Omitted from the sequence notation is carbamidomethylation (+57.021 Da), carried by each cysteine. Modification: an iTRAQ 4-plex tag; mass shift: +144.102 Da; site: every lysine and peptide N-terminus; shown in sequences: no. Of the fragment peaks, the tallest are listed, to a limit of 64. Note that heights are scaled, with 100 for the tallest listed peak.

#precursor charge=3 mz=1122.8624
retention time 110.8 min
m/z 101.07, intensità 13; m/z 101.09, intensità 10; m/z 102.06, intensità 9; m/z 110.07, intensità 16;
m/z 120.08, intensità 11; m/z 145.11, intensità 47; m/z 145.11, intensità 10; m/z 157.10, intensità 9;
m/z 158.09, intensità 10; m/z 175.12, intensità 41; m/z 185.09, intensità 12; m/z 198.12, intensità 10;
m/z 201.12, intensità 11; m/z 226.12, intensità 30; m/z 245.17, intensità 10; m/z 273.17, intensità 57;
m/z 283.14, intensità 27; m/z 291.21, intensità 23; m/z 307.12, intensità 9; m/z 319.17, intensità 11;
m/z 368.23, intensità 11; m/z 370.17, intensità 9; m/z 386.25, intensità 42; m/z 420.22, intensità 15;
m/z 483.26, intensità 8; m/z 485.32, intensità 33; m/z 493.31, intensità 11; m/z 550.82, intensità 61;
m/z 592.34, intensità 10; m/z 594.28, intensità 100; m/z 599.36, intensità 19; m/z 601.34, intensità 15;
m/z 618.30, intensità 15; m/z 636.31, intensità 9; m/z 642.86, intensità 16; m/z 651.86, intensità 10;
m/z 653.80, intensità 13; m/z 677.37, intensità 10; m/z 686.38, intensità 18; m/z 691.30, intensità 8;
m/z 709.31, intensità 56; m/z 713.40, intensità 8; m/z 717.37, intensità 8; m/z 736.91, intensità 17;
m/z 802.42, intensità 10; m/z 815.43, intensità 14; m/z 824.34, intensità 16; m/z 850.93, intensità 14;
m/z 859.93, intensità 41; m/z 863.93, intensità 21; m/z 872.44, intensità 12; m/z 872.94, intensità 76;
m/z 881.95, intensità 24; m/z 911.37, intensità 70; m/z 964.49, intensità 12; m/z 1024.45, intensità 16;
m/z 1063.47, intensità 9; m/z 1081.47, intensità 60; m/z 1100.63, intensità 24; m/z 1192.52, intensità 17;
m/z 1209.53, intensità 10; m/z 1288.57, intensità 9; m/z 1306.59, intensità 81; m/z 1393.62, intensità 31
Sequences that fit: {"QLVNNKDTT[Phospho]SFEDISPQGISDDSSTGSR": 0.35, "QLVNNKDTTS[Phospho]FEDISPQGISDDSSTGSR": 0.35, "QLVNNKDT[Phospho]TSFEDISPQGISDDSSTGSR": 0.25}
The doubt is over which residue is modified.
Measured neutral mass: 3365.565 Da
Labelled peaks for the leading candidate:
| m/z | ion |
|---|---|
| 101.07 | immonium Q |
| 102.06 | immonium E |
| 120.08 | immonium F |
| 145.11 | whole tag |
| 157.10 | int. SP-CO |
| 158.09 | y1-NH3 |
| 175.12 | y1 |
| 185.09 | int. SP |
| 198.12 | int. PQ-CO |
| 201.12 | int. IS |
| 226.12 | int. PQ |
| 245.17 | a1 |
| 273.17 | b1 |
| 283.14 | int. PQG |
| 319.17 | y3 |
| 370.17 | int. SPQG |
| 386.25 | b2 |
| 420.22 | y4 |
| 483.26 | int. PQGIS |
| 485.32 | b3 |
| 493.31 | b6^2+ |
| 550.82 | b7^2+ |
| 592.34 | b8-H2O^2+ |
| 594.28 | y6 |
| 599.36 | b4 |
| 601.34 | b8^2+ |
| 642.86 | b9-H3PO4^2+ |
| 653.80 | y13^2+ |
| 686.38 | b10-H3PO4^2+ |
| 691.30 | y7-H2O |
| 709.31 | y7 |
| 713.40 | b5 |
| 824.34 | y8 |
| 881.95 | b13-H3PO4^2+ |
| 911.37 | y9 |
| 1024.45 | y10 |
| 1063.47 | y11-H2O |
| 1081.47 | y11 |
| 1100.63 | b7 |
| 1192.52 | y12-NH3 |
| 1209.53 | y12 |
| 1288.57 | y13-H2O |
| 1306.59 | y13 |
| 1393.62 | y14 |

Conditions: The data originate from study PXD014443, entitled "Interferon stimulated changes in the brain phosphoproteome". The sample was prepared from Mus musculus. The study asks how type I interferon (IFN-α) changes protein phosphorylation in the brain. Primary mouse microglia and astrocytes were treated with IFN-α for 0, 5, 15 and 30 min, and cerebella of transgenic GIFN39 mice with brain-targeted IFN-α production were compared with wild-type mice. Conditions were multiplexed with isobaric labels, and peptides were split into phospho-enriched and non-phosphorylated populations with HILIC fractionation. Experimental condition: material: primary astrocytes; extract: singly phosphorylated peptides; fraction: 2. Protein digestion was performed with trypsin. MS/MS acquired on Q Exactive.